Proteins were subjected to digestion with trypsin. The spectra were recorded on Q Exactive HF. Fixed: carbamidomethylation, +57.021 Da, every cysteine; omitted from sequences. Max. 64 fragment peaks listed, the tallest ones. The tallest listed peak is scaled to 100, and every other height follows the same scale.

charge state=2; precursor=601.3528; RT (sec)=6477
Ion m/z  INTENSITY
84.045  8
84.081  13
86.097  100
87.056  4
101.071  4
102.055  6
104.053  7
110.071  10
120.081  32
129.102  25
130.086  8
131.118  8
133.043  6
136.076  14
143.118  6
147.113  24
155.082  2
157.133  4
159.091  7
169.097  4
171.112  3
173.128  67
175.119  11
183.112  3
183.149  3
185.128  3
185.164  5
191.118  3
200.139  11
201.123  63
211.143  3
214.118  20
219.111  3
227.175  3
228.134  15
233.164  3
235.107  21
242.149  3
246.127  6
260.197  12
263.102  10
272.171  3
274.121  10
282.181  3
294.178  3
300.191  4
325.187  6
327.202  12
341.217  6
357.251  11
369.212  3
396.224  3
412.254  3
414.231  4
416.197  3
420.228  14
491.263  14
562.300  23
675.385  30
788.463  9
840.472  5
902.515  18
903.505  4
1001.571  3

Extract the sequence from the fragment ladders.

The 2+ precursor at m/z 601.3528 corresponds to a neutral mass of 1200.691 Da.

y series | from C-terminus | start H2O + H+ (19.018):
y1 147.113: +128.095 = K
y2 260.197: +113.084 = L/I
y3 420.228: +160.031 = C(+57.02)
y4 491.263: +71.035 = A
y5 562.300: +71.037 = A
y6 675.385: +113.085 = L/I
y7 788.463: +113.078 = L/I
y8 902.515: +114.052 = N
y9 1001.571: +99.056 = V
From the end of the y ladder to the whole peptide (MH+): 200.13 = a gap that fits L/I + S, or T + V (order open)

b series (read from the N-terminus; start 1.007, a proton):
b2 201.123: +200.116 = a gap that fits L/I + S, or T + V (order open)
b3 300.191: +99.068 = V
b4 414.231: +114.040 = N

Sequence with mass gaps: <gap 200.116>VNLLAACLK. Mass does not tell L from I, so L stands for either.

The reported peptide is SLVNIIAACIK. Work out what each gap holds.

SL accounts for the 200.116 gap (calc. 200.116).
Its calculated mass is 1200.690 Da, and the precursor gives 1200.691.

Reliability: 99%
Fragment annotation: 147.113 -> y1 | 260.197 -> y2 | 420.228 -> y3 | 491.263 -> y4 | 562.300 -> y5 | 675.385 -> y6 | 788.463 -> y7 | 902.515 -> y8 | 1001.571 -> y9 | 201.123 -> b2 | 300.191 -> b3 | 414.231 -> b4 | 129.102 -> y1-H2O | 130.086 -> y1-NH3 | 183.112 -> b2-H2O | 282.181 -> b3-H2O | 396.224 -> b4-H2O | 173.128 -> a2 | 157.133 -> internal-IA-CO | 185.128 -> internal-IA | 200.139 -> internal-NI-CO | 214.118 -> internal-VN | 227.175 -> internal-II | 228.134 -> internal-NI | 246.127 -> internal-CI-CO | 274.121 -> internal-CI | 327.202 -> internal-LVN | 341.217 -> internal-NII | 412.254 -> internal-NIIA | 416.197 -> internal-IAAC | 84.081 -> immonium K-NH3 | 86.097 -> immonium L/I | 87.056 -> immonium N | 133.043 -> immonium C(cam)